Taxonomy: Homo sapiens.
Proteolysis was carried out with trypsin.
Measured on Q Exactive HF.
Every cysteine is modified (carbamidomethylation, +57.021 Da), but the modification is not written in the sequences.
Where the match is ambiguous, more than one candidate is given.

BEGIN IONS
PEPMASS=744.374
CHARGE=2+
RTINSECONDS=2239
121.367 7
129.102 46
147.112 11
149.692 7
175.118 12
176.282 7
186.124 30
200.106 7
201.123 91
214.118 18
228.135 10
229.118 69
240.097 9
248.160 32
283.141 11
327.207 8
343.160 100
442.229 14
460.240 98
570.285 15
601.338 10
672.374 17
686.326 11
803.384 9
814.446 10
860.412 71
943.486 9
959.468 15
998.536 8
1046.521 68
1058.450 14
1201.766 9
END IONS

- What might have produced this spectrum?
  DINVSVGSQQPDTK
Reliability: almost certain

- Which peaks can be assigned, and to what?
  129.102: y1-H2O | 147.112: y1 | 186.124: internal NV-CO | 201.123: a2 | 214.118: internal NV | 228.135: internal IN | 229.118: b2 | 248.160: y2 | 343.160: b3 | 442.229: b4 | 460.240: y4 | 570.285: y5-H2O | 803.384: y7 | 860.412: y8 | 959.468: y9

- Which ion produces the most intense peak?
  m/z 343.160, ion b3, the first 3 residues (DIN), charge 1+.

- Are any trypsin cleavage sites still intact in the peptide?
  Zero missed sites.

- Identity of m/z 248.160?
  m/z 248.160: y2, the last 2 residues (TK), charge 1+.

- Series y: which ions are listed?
  y1, y2, y4, y7, y8 and y9.